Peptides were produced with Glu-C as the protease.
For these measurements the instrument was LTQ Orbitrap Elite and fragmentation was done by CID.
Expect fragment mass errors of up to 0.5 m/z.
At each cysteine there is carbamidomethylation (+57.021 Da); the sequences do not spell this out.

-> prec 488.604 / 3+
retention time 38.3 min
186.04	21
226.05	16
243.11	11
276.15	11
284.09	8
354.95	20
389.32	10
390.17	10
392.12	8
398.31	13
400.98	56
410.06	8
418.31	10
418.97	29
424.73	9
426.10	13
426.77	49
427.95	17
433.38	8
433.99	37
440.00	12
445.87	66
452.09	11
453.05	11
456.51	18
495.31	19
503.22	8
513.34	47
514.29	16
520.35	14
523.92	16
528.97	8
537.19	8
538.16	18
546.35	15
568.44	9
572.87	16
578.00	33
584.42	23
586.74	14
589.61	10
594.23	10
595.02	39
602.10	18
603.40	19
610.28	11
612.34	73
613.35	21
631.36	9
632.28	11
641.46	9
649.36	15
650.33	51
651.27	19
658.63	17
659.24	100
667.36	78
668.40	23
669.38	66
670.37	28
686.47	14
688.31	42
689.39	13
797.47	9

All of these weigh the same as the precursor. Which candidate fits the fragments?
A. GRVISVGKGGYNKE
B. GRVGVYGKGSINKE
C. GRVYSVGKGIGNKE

GRVISVGKGGYNKE, option A. Matched b and y fragment ions: 16 for A, 9 for B and 7 for C.

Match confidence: 99%
Interpreted peaks: b13²⁺ = 659.24; y6 = 667.36; b6 = 612.34; b7 = 669.38; y8²⁺ = 426.77; b5 = 513.34; b12²⁺ = 595.02; b7+i = 670.37; a6 = 584.42; y6+i = 668.40; b6+i = 613.35; b5-H2O = 495.31; b10²⁺ = 456.51; b5+i = 514.29; y6-H2O = 649.36; y7²⁺ or a4 = 398.31; y2 = 276.15; y5 = 610.28; b8 = 797.47; b11-H2O²⁺ = 528.97